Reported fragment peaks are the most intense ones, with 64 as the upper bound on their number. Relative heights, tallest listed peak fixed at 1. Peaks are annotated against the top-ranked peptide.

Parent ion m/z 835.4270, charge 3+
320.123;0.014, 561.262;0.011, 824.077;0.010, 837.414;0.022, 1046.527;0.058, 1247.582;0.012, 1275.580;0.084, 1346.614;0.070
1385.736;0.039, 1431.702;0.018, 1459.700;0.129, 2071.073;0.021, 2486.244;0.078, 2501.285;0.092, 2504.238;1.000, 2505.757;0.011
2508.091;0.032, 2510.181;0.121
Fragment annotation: no assignments
ID: not identified
Observed mass: 2503.259 Da

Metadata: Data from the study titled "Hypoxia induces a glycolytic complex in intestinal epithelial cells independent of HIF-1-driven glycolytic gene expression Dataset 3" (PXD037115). Origin (species): Homo sapiens. The study asks how hypoxia promotes glycolysis beyond HIF-1-driven transcription of glycolytic enzymes. Rate-limiting glycolytic enzymes were immunoprecipitated from Caco-2 intestinal epithelial cells kept in normoxia or hypoxia (1% O2), and their interactomes were analysed by mass spectrometry. Recorded for this sample: strain: Caco-2; material: cells. Digestion enzyme: trypsin. Recorded on Q Exactive. Processing: isotope clusters collapsed and converted to charge 1; other peaks left as measured.